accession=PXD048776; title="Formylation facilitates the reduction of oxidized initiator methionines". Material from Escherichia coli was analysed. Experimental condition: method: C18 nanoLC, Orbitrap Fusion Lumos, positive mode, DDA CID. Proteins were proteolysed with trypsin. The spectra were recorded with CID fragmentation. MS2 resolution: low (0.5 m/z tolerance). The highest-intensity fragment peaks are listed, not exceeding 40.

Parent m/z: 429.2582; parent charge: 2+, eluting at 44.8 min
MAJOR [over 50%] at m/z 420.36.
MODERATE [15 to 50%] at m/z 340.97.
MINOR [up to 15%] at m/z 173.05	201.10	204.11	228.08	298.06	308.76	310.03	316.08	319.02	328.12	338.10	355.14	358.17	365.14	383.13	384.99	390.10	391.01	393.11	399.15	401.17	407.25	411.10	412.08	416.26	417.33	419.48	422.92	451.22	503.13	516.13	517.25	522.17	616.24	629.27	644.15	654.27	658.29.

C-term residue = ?
It is lysine (K).

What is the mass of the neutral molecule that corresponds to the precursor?
The calculation (m/z − 1.00728) × 2 returns 856.502 Da.

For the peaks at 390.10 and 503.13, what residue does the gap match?
For a gap of 113.03, the match is leucine or isoleucine (L/I), with residue mass 113.08.

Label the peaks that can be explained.
319.02 -> y3 +DGK, 390.10 -> y4 +A, 503.13 -> y5 +L, 616.24 -> y6 +L, 338.10 -> b3-NH3, 451.22 -> b4-NH3, 522.17 -> b5-NH3, 420.36 -> precursor-H2O(2+), 391.01 -> y4 iso1

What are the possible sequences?
1) QLLLADGK [99%]

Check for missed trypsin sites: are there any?
No missed cleavages.

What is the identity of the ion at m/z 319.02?
Assignment for m/z 319.02: y3, i.e. the last 3 residues (DGK), charge 1+.

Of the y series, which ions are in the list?
y3, y4, y5 and y6.